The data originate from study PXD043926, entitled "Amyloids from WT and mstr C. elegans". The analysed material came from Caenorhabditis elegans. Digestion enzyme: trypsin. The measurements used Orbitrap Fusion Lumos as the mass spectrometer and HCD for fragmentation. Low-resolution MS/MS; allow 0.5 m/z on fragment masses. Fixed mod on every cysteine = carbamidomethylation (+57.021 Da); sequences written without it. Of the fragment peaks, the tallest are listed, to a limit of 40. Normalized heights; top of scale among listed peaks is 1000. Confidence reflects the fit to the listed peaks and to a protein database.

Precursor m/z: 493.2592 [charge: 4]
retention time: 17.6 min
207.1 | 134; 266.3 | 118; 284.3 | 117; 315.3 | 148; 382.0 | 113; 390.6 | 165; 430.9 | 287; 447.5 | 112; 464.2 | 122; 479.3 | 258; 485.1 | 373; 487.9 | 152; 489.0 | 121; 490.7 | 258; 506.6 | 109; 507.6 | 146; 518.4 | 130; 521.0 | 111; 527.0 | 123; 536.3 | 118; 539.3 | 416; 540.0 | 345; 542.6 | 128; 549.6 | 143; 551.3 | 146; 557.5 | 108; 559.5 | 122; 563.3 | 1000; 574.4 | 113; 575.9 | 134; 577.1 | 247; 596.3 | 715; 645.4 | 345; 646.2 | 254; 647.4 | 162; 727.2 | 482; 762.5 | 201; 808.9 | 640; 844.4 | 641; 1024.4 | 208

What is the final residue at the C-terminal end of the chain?
Arginine [R].

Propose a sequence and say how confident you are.
ALVAYYHKYVDEQSKR (0.99)

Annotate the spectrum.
[(266.3, "b(3)-H2O+"), (284.3, "b(3)+"), (382.0, "y(6)++"), (430.9, "y(10)+++"), (485.1, "y(11)+++ or b(12)+++"), (518.4, "y(4)+ or b(5)+"), (539.3, "y(12)+++"), (563.3, "y(13)+++"), (577.1, "y(9)++"), (596.3, "y(14)+++"), (645.4, "y(10)++"), (727.2, "y(11)++ or b(12)++"), (762.5, "y(6)+"), (808.9, "y(12)++"), (844.4, "y(13)++"), (1024.4, "y(8)+")]

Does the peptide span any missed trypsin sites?
Yes; the enzyme missed 2, after K8 and K15.

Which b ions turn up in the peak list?
b3.